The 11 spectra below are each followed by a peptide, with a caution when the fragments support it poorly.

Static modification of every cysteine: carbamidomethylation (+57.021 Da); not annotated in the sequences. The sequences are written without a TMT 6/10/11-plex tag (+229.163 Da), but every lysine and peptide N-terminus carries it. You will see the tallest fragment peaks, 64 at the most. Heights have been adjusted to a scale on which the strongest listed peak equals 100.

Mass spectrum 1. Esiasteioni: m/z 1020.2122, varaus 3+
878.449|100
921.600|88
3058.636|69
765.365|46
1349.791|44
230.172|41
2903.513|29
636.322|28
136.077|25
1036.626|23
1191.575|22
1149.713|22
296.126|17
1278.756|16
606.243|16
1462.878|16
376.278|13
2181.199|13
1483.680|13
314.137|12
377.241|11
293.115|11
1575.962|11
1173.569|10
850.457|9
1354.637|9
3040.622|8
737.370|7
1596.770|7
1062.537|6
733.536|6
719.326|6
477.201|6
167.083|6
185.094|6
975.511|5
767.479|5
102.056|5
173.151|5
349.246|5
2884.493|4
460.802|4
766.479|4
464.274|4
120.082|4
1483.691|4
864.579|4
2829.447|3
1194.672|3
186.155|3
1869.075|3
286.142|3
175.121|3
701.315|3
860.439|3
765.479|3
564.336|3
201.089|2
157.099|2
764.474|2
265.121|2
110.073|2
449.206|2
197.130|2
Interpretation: FSGDELPSEYELIAEIDGMKK (prob. 0.99)
Modifications: only the fixed ones; Elemental formula: C129[13C]12H223N26[15N]3O43S; Calculated mass: 3057.6189 Da; Cleavages seen: 19 of 20; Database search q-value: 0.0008; Protein's organism: Cupriavidus necator; Observed mass: 3057.615 Da
What each peak is: imm. E = 102.056, imm. F = 120.082, imm. Y = 136.077, internal-PS-CO = 157.099, internal-PS-H2O = 167.083, internal-PS = 185.094, internal-AE = 201.089, cleaved tag = 230.172, internal-EY-CO = 265.121, internal-IDG = 286.142, internal-EY = 293.115, internal-PSE-H2O = 296.126, internal-PSE = 314.137, a1 = 349.246, y1 = 376.278, b1 = 377.241, b2 = 464.274, internal-PSEY = 477.201, internal-PSEYE = 606.243, b4 = 636.322, internal-PSEYEL = 719.326, y2 = 733.536, a5 = 737.370, b5 = 765.365, a6 = 850.457, b6-H2O = 860.439, y3 = 864.579, b6 = 878.449, y4 = 921.600, b7 = 975.511, y5 = 1036.626, b8 = 1062.537, y6 = 1149.713, b9-H2O = 1173.569, b9 = 1191.575, y7 = 1278.756, y8 = 1349.791, b10 = 1354.637, y9 = 1462.878, b11 = 1483.680, y10 = 1575.962, b12 = 1596.770, y15 = 2181.199, prec = 3058.636

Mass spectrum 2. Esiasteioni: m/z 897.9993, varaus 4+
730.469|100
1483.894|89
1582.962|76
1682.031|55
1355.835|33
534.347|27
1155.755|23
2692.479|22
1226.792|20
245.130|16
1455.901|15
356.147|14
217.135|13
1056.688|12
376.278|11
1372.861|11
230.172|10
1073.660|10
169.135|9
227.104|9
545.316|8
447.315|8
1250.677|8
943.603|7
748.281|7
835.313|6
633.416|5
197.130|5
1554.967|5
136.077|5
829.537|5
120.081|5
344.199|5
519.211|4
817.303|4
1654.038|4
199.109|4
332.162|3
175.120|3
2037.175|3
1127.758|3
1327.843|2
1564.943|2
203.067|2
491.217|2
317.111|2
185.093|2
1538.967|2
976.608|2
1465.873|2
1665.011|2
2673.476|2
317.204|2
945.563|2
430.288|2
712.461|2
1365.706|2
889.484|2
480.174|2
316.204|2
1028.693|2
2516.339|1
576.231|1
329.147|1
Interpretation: VKQELVAEQVVPEEYGGDSPFVPVSAK (prob. 0.99)
Modifications: only the fixed ones; Elemental formula: C155[13C]12H265N34[15N]3O49; Calculated mass: 3587.9696 Da; Cleavages seen: 17 of 26; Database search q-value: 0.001; Protein's organism: Cupriavidus necator; Observed mass: 3587.968 Da
What each peak is: imm. F = 120.081, imm. Y = 136.077, internal-VP-CO = 169.135, internal-SP = 185.093, internal-VP = 197.130, internal-PE-CO = 199.109, internal-DS = 203.067, internal-PF-CO = 217.135, internal-PE = 227.104, cleaved tag = 230.172, internal-PF = 245.130, internal-GGDS = 317.111, internal-AEQ = 329.147, internal-SPF = 332.162, internal-PFV = 344.199, internal-PEE = 356.147, y1 = 376.278, y2-NH3 = 430.288, y2 = 447.315, internal-PEEY = 519.211, y3 = 534.347, internal-PEEYG = 576.231, y4 = 633.416, y5-H2O = 712.461, y5 = 730.469, y6 = 829.537, b4 = 943.603, b13-H2O++ = 945.563, y7 = 976.608, a5 = 1028.693, b5 = 1056.688, y8 = 1073.660, a6 = 1127.758, b6 = 1155.755, b7 = 1226.792, a8 = 1327.843, b8 = 1355.835, a9 = 1455.901, b9-H2O = 1465.873, b9 = 1483.894, a10 = 1554.967, b10-H2O = 1564.943, b10 = 1582.962, a11 = 1654.038, b11-NH3 = 1665.011, b11 = 1682.031, b14 = 2037.175, b19 = 2516.339

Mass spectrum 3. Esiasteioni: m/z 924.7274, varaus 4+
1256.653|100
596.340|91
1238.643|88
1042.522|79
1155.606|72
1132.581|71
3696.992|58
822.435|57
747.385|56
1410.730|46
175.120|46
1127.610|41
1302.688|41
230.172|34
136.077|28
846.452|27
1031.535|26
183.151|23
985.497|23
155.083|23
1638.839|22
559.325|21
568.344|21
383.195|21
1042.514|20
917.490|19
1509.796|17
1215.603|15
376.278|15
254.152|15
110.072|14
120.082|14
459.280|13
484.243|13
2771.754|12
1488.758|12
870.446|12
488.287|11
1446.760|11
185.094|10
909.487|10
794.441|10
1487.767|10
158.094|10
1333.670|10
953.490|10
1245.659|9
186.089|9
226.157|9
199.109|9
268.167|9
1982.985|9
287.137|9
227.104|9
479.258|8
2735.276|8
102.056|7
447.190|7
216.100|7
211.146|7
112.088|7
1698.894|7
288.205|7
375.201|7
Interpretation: TAGHPEYGITPGVETTTGPLGQGITNAVGMALAER (prob. 0.99)
Modifications: only the fixed ones; Elemental formula: C157[13C]4H260N43[15N]O53S; Calculated mass: 3694.8828 Da; Cleavages seen: 23 of 34; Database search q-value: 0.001; Protein's organism: Cupriavidus necator; Observed mass: 3694.880 Da
What each peak is: imm. E = 102.056, imm. H = 110.072, imm. R-NH3 = 112.088, imm. Y = 136.077, internal-PG = 155.083, y1-NH3 = 158.094, y1 = 175.120, internal-PL-CO = 183.151, internal-GQ = 186.089, internal-TP = 199.109, internal-PL = 211.146, internal-TN = 216.100, internal-PE = 227.104, cleaved tag = 230.172, internal-PGV = 254.152, internal-GPL = 268.167, y2-NH3 = 287.137, y3 = 375.201, internal-PGVE = 383.195, internal-PEYG = 447.190, b3 = 459.280, b7-H2O++ = 484.243, y4 = 488.287, y5 = 559.325, a4 = 568.344, b4 = 596.340, y7 = 747.385, a6 = 794.441, b6 = 822.435, y8 = 846.452, b15++ = 870.446, y9 = 917.490, b7 = 985.497, y10 = 1031.535, b8 = 1042.514, a9 = 1127.610, y11 = 1132.581, b9 = 1155.606, b10-H2O = 1238.643, y12 = 1245.659, b10 = 1256.653, y13 = 1302.688, b12 = 1410.730, y15 = 1487.767, y15 M+1 = 1488.758, b13 = 1509.796, b14 = 1638.839

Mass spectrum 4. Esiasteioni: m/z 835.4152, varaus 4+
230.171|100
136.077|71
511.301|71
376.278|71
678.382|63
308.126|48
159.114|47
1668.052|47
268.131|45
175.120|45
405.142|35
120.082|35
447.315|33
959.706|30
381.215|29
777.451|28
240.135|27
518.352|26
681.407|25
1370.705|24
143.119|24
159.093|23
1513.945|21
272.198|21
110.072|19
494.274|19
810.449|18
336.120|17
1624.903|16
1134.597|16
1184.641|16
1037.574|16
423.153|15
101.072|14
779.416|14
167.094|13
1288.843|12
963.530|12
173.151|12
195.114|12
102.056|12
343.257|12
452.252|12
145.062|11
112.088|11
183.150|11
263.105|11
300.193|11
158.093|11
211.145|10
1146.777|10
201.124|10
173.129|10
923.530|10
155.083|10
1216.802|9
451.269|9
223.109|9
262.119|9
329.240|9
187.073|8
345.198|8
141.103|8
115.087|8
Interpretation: DIYGTPGPYEDAVQNTPIFEENGPEK (prob. 0.60)
Observed mass: 3337.632 Da
What each peak is: imm. Q = 101.072, imm. E = 102.056, imm. F = 120.082, imm. Y = 136.077, cleaved tag = 230.171, b1 = 345.198, y1 = 376.278, b5 = 779.416, y10-H2O = 1370.705

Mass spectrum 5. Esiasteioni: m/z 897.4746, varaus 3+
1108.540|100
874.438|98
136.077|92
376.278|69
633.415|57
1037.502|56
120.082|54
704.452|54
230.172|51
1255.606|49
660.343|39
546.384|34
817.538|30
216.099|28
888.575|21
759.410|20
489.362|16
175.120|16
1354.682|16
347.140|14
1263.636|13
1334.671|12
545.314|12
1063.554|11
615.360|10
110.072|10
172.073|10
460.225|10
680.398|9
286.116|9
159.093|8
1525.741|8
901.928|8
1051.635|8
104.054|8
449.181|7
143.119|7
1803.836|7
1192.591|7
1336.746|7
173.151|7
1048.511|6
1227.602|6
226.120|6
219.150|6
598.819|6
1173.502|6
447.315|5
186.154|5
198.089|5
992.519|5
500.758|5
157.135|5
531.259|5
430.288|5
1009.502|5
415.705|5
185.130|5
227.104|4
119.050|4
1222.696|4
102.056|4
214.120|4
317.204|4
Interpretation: SLDDVDYAFVNGNYALASGLK (prob. 0.99)
Modifications: only the fixed ones; Elemental formula: C116[13C]8H190N26[15N]2O38; Calculated mass: 2689.4005 Da; Cleavages seen: 20 of 20; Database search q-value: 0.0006; Protein's organism: Cupriavidus necator; Observed mass: 2689.402 Da
What each peak is: imm. F = 120.082, imm. Y = 136.077, internal-AL-CO = 157.135, internal-NG = 172.073, internal-AL = 185.130, internal-ASG-H2O = 198.089, internal-VN = 214.120, internal-ASG = 216.099, cleaved tag = 230.172, internal-NGN = 286.116, b1 = 317.204, y1 = 376.278, b2 = 430.288, internal-NGNY = 449.181, y2 = 489.362, b3 = 545.314, y3 = 546.384, y4 = 633.415, b4 = 660.343, y5 = 704.452, b5 = 759.410, y6 = 817.538, b6 = 874.438, y7 = 888.575, a7 = 1009.502, b7 = 1037.502, y8 = 1051.635, b8 = 1108.540, y10 = 1222.696, b9 = 1255.606, y11 = 1336.746, b10 = 1354.682, b12 = 1525.741

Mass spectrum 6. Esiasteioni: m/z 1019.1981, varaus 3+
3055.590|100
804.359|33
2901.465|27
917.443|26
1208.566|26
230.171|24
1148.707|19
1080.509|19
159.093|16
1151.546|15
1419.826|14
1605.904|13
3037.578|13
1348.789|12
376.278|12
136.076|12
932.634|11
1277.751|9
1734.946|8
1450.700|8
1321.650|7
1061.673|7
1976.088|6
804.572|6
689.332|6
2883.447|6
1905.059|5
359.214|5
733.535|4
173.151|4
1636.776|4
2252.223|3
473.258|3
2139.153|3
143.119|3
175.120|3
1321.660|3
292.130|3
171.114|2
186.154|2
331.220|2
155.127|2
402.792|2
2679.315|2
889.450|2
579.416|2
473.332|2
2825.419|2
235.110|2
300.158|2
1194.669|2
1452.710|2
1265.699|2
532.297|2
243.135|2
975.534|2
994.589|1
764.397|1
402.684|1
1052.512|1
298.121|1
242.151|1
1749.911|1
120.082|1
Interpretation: ENSEDIYAGIEWAAESEQAKK (prob. 0.99)
Modifications: only the fixed ones; Elemental formula: C126[13C]12H214N29[15N]3O45; Calculated mass: 3054.5754 Da; Cleavages seen: 19 of 20; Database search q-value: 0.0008; Protein's organism: Cupriavidus necator; Observed mass: 3054.572 Da
What each peak is: imm. Y = 136.076, internal-GI-CO = 143.119, imm. W = 159.093, internal-GI = 171.114, cleaved tag = 230.171, internal-YA = 235.110, internal-AGI = 242.151, internal-IE = 243.135, internal-YAG = 292.130, internal-GIE = 300.158, a1 = 331.220, b1 = 359.214, y1 = 376.278, y3++ = 402.792, b2 = 473.258, a3 = 532.297, b4 = 689.332, y2 = 733.535, b5 = 804.359, y3 = 804.572, a6 = 889.450, b6 = 917.443, y4 = 932.634, a7 = 1052.512, y5 = 1061.673, b7 = 1080.509, y6 = 1148.707, b8 = 1151.546, b9 = 1208.566, y7 = 1277.751, b10 = 1321.650, y8 = 1348.789, y9 = 1419.826, b11 = 1450.700, y10 = 1605.904, b12 = 1636.776, y11 = 1734.946, y13 = 1905.059, y14 = 1976.088, y15 = 2139.153, y16 = 2252.223, prec = 3055.590

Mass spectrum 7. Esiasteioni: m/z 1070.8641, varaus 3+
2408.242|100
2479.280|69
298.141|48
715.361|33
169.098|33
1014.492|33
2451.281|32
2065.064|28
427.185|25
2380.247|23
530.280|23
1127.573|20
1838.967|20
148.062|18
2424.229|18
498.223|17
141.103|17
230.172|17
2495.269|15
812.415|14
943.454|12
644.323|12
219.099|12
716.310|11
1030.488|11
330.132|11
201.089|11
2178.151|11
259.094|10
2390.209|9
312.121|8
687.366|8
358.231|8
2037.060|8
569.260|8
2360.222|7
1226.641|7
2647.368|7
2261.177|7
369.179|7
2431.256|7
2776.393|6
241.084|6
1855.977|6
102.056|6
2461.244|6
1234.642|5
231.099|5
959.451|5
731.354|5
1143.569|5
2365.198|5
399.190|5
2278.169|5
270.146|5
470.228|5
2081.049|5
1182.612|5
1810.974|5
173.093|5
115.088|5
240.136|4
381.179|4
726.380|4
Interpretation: QGDNAPMALVELVDRP(ox)EITEAPAEEAAE (prob. 0.55); else QGDNAPM(ox)ALVELVDRPEITEAPAEEAAE (prob. 0.20); else QGDNAPMALVELVDRPEITEAP(ox)AEEAAE (prob. 0.20)
Protein's organism: Cupriavidus necator; Observed mass: 3209.570 Da
What each peak is (top candidate): imm. E = 102.056, y1 = 148.062, y2-H2O = 201.089, y2 = 219.099, cleaved tag = 230.172, internal-APA = 240.136, internal-EAP = 298.141, internal-AEE-H2O = 312.121, internal-AEE = 330.132, b1 = 358.231, internal-EAPA = 369.179, internal-TEAP = 399.190, internal-PAEE = 427.185, internal-PAEEA = 498.223, b3 = 530.280, internal-PAEEAA = 569.260, b4 = 644.323, a5 = 687.366, b5 = 715.361, y7 = 716.310, b6 = 812.415, b7 = 943.454, b8 = 1014.492, b9 = 1127.573, b10 = 1226.641, a15 = 1810.974, b15 = 1838.967, b17 = 2081.049, b19-NH3 = 2278.169, b20 = 2424.229, b21 = 2495.269

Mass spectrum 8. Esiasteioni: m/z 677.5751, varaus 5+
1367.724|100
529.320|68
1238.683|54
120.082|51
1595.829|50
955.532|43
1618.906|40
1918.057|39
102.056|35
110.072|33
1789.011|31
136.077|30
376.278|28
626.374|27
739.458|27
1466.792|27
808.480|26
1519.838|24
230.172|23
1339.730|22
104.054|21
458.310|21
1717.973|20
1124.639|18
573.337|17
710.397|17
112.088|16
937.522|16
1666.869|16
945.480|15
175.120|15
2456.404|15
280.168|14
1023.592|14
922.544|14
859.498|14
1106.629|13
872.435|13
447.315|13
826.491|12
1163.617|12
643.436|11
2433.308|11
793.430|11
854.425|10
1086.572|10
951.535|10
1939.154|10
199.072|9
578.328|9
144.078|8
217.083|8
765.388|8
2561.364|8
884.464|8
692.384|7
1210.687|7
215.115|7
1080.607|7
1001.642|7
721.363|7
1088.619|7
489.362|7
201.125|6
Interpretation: DKGYTTNEVEAVVSLRPDQLHDILGR (prob. 0.99)
Modifications: only the fixed ones; Elemental formula: C142[13C]8H245N39[15N]2O47; Calculated mass: 3382.8251 Da; Cleavages seen: 17 of 25; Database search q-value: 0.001; Protein's organism: Cupriavidus necator; Observed mass: 3382.839 Da
What each peak is: imm. E = 102.056, imm. H = 110.072, imm. R-NH3 = 112.088, imm. Y = 136.077, y1 = 175.120, internal-SL = 201.125, y2-NH3 = 215.115, cleaved tag = 230.172, y4 = 458.310, y5 = 573.337, y6-H2O = 692.384, y6 = 710.397, y15++ = 859.498, b4 = 922.544, y8 = 951.535, b5 = 1023.592, b6-H2O = 1106.629, b6 = 1124.639, y10 = 1163.617, a7 = 1210.687, b7 = 1238.683, a8 = 1339.730, b8 = 1367.724, b9 = 1466.792, y13 = 1519.838, b10 = 1595.829, y14 = 1618.906, b11 = 1666.869, y15 = 1717.973, y16 = 1789.011, y17 = 1918.057, b18 = 2433.308, b19 = 2561.364

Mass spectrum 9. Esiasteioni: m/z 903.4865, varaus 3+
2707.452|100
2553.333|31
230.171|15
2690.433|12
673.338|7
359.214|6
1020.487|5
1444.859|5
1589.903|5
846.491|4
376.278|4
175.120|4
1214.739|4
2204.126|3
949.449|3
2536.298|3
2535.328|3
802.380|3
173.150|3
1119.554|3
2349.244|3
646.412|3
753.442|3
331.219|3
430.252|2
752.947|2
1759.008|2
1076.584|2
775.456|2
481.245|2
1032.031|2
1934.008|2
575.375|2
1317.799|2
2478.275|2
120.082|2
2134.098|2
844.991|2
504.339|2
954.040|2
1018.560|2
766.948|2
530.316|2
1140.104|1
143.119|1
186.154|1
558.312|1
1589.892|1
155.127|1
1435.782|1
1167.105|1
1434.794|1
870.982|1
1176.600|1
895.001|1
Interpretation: EAQDEFAVGSQNKAEAAQK (prob. 0.99)
Modifications: only the fixed ones; Elemental formula: C108[13C]12H193N28[15N]3O39; Calculated mass: 2707.4386 Da; Cleavages seen: 16 of 18; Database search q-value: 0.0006; Protein's organism: Cupriavidus necator; Observed mass: 2707.438 Da
What each peak is: imm. F = 120.082, cleaved tag = 230.171, a1 = 331.219, b1 = 359.214, y1 = 376.278, b2 = 430.252, y2 = 504.339, a3 = 530.316, b3 = 558.312, y3 = 575.375, y4 = 646.412, b4 = 673.338, y10++ = 766.948, y5 = 775.456, b5 = 802.380, y12++ = 844.991, y6 = 846.491, b6 = 949.449, y14++ = 954.040, y15++ = 1018.560, b7 = 1020.487, b15++ = 1032.031, b8 = 1119.554, y17++ = 1140.104, b18++ = 1167.105, y8 = 1317.799, y11 = 1589.903, b14 = 1934.008, b16 = 2134.098

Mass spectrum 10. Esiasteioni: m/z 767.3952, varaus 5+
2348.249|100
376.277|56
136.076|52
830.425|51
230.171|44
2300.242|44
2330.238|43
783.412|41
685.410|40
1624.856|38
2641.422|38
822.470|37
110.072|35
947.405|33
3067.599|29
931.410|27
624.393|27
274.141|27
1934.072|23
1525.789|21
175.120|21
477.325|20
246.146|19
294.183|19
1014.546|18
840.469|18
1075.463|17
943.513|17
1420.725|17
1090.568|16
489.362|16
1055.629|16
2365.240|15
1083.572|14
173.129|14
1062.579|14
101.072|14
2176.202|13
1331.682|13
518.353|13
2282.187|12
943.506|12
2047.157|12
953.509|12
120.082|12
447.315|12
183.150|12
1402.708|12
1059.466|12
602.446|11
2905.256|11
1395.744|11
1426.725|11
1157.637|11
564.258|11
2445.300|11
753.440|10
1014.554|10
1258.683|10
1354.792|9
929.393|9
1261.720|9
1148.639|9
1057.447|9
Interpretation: LAGVDHMHTGTAVGKLEGDP(ox)LTVQGYYNVCR (prob. 0.90)
Modifications: oxidation on P20; Elemental formula: C161[13C]8H268N44[15N]2O51S2; Calculated mass: 3831.9442 Da; Cleavages seen: 12 of 30; Observed mass: 3831.940 Da
What each peak is: imm. Q = 101.072, imm. H = 110.072, imm. Y = 136.076, y1 = 175.120, cleaved tag = 230.171, b5 = 685.410, b6 = 822.470, y7 = 931.410, b7 = 953.509, y8 = 1059.466, a8 = 1062.579, b8 = 1090.568, b11-H2O = 1331.682, b12-H2O = 1402.708, b12 = 1420.725, b15 = 1934.072, b16 = 2047.157, b17 = 2176.202, b19-H2O = 2330.238, b19 = 2348.249

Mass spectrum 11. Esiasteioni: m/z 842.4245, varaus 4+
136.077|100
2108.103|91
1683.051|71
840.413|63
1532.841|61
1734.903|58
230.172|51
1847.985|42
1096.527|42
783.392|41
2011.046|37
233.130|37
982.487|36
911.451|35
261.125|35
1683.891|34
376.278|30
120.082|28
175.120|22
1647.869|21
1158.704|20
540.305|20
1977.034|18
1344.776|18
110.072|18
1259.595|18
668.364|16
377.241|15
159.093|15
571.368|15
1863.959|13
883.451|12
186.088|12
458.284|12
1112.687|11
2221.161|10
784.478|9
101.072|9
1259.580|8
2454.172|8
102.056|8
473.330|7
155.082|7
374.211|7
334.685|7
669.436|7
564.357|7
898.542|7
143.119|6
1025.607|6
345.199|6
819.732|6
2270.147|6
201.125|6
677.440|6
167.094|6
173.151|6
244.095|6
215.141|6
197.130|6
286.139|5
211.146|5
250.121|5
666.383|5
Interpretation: FYQDGAANYPYLSDGMWFLTQHKR (prob. 0.99)
Modifications: only the fixed ones; Elemental formula: C151[13C]8H226N36[15N]2O41S; Calculated mass: 3365.6697 Da; Cleavages seen: 19 of 23; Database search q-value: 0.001; Protein's organism: Cupriavidus necator; Observed mass: 3365.669 Da
What each peak is: imm. Q = 101.072, imm. H = 110.072, imm. F = 120.082, imm. Y = 136.077, imm. W = 159.093, y1 = 175.120, internal-AN = 186.088, internal-LT-H2O = 197.130, internal-LS = 201.125, internal-LT = 215.141, cleaved tag = 230.172, internal-YP-CO = 233.130, internal-QD = 244.095, internal-YP = 261.125, internal-PYL = 374.211, b1 = 377.241, b2 = 540.305, b3 = 668.364, y3 = 669.436, b4 = 783.392, b5 = 840.413, a6 = 883.451, y5 = 898.542, b6 = 911.451, b7 = 982.487, b8 = 1096.527, y7 = 1158.704, b9 = 1259.595, y8 = 1344.776, y10 = 1532.841, y11 = 1647.869, y12 = 1734.903, y13 = 1847.985, y14 = 2011.046, y15 = 2108.103

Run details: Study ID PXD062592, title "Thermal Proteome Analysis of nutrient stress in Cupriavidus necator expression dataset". The sample was sourced from Cupriavidus necator H16. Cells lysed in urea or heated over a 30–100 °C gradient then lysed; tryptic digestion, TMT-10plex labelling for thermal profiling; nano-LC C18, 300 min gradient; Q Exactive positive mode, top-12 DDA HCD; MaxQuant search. Proteolysis was carried out with trypsin. Which instrument? Q Exactive. Fragments with a clear isotope pattern were recalculated as singly charged ions.